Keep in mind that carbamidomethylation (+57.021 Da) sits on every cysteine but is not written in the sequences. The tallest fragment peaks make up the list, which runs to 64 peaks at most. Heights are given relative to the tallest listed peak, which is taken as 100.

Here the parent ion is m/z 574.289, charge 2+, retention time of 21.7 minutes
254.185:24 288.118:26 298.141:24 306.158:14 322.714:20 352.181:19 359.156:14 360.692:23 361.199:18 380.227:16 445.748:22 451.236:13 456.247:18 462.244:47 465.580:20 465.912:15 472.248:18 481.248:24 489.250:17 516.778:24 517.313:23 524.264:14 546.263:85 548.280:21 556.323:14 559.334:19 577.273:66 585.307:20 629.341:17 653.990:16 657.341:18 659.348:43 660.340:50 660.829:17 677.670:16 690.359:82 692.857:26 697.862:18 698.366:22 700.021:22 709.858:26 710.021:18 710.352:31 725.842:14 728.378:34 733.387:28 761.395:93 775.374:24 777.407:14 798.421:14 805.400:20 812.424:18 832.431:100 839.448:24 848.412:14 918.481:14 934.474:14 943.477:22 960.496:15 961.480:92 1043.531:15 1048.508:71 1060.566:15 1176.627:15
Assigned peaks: 288.118 [SEA internal], 298.141 [b3-H2O], 359.156 [SEAA internal], 361.199 [y2], 462.244 [y3], 577.273 [y4], 690.359 [y5], 761.395 [y6], 832.431 [y7], 961.480 [y8], 1048.508 [y9]
Interpretation: VSEAALDTWR
Posterior probability: 99%
Calculated mass: 1146.5669 Da; Explained intensity: 36%; Bonds covered: 8 of 9; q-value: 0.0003; Protein's organism: Myxococcus xanthus; Residues whose order the peaks leave open: W9-R10

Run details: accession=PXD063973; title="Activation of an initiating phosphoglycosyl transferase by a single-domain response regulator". The sample originates from Myxococcus xanthus DK 1622. The sample: strain: DK1622 background; material: cells. For digestion, trypsin was used. Fragmentation: HCD; instrument: Orbitrap Exploris 480.